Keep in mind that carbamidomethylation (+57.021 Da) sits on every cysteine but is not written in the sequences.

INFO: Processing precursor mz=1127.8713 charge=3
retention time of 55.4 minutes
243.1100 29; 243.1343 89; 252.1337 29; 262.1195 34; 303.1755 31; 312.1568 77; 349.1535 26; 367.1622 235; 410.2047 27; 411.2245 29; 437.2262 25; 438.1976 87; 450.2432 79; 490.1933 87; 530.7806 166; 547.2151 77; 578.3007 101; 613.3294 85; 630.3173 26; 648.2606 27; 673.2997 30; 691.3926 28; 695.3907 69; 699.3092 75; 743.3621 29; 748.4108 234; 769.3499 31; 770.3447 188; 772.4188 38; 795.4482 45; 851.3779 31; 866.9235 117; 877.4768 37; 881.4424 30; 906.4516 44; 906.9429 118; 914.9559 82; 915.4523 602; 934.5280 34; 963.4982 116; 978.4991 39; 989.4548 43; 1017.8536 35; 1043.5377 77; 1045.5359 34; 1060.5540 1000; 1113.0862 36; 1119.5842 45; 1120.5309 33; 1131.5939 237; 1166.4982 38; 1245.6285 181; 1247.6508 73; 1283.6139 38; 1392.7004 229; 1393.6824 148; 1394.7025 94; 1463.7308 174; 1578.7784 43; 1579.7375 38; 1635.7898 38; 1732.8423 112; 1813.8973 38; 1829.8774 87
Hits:
  LESVSFNQTGPYNDPPGN[+0.9840]AFNAPSQGLQFQR	0.98
Bonds covered: 16 of 30
Protein's organism: Homo sapiens
Measured neutral mass: 3380.592 Da
Order not fixed by the main ion series: L1-E2, S3-D14, S24-Q25, Q30-R31
Fragment matches:
243.1100 29 [internal-NQ]; 243.1343 89 [b2]; 252.1337 29 [internal-PPG]; 262.1195 34 [internal-FN]; 303.1755 31 [y2]; 312.1568 77 [b3-H2O]; 349.1535 26 [internal-SFN]; 367.1622 235 [internal-DPPG]; 410.2047 27 [unknown]; 411.2245 29 [b4-H2O]; 437.2262 25 [unknown]; 438.1976 87 [internal-PPGN[+0.9840]A]; 450.2432 79 [y3]; 490.1933 87 [internal-PYND]; 530.7806 166 [y9²⁺]; 547.2151 77 [unknown]; 578.3007 101 [y4]; 613.3294 85 [unknown]; 630.3173 26 [unknown]; 648.2606 27 [unknown]; 673.2997 30 [unknown]; 691.3926 28 [y5]; 695.3907 69 [unknown]; 699.3092 75 [unknown]; 743.3621 29 [unknown]; 748.4108 234 [y6]; 769.3499 31 [unknown]; 770.3447 188 [unknown]; 772.4188 38 [unknown]; 795.4482 45 [unknown]; 851.3779 31 [unknown]; 866.9235 117 [y16²⁺]; 877.4768 37 [unknown]; 881.4424 30 [unknown]; 906.4516 44 [y17-H2O²⁺]; 906.9429 118 [y17-NH3²⁺]; 914.9559 82 [unknown]; 915.4523 602 [y17²⁺]; 934.5280 34 [unknown]; 963.4982 116 [y8]; 978.4991 39 [unknown]; 989.4548 43 [b9-NH3]; 1017.8536 35 [unknown]; 1043.5377 77 [y9-NH3]; 1045.5359 34 [unknown]; 1060.5540 1000 [y9]; 1113.0862 36 [unknown]; 1119.5842 45 [unknown]; 1120.5309 33 [unknown]; 1131.5939 237 [y10]; 1166.4982 38 [unknown]; 1245.6285 181 [y11]; 1247.6508 73 [unknown]; 1283.6139 38 [unknown]; 1392.7004 229 [y12]; 1393.6824 148 [unknown]; 1394.7025 94 [unknown]; 1463.7308 174 [y13]; 1578.7784 43 [y14]; 1579.7375 38 [unknown]; 1635.7898 38 [y15]; 1732.8423 112 [y16]; 1813.8973 38 [unknown]; 1829.8774 87 [y17]

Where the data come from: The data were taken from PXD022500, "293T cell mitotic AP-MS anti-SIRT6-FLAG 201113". Sampled organism(s): Homo sapiens. Sample details: strain: HEK293T; material: cells; treatment: paclitaxel (mitotic arrest); time: mitosis; medium: DMEM with 10% fetal bovine serum; extract: anti-FLAG immunoprecipitation, in-gel digest. The proteins underwent trypsin digestion. Note that the data were acquired on Q Exactive HF with HCD fragmentation.